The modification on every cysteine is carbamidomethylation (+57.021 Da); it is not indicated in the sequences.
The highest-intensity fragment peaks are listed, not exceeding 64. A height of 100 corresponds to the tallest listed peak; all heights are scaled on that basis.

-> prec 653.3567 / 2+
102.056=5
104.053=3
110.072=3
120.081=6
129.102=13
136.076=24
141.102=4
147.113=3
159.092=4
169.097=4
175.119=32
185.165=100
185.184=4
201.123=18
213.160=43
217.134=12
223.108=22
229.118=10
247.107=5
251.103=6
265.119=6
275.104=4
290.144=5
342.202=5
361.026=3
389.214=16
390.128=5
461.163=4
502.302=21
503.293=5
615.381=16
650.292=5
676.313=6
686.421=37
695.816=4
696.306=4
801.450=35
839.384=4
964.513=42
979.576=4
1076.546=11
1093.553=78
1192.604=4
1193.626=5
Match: LVEYDALLVDR 0.99
Monoisotopic mass: 1304.6976 Da
Bonds covered: 10 of 10
Precursor neutral mass: 1304.699 Da
Residues whose order the peaks leave open: none
Peak assignments: {"a2": 185.165, "y9": 1093.553, "b2": 213.160, "y8": 964.513, "y6": 686.421, "y7": 801.450, "y1": 175.119, "imm. Y": 136.076, "y4": 502.302, "int VE-28": 201.123, "y5": 615.381, "y3": 389.214, "int VE": 229.118, "imm. E": 102.056, "y2": 290.144, "b3": 342.202, "y10": 1192.604}

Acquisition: Proteins were digested with trypsin. Acquisition instrument: Q Exactive.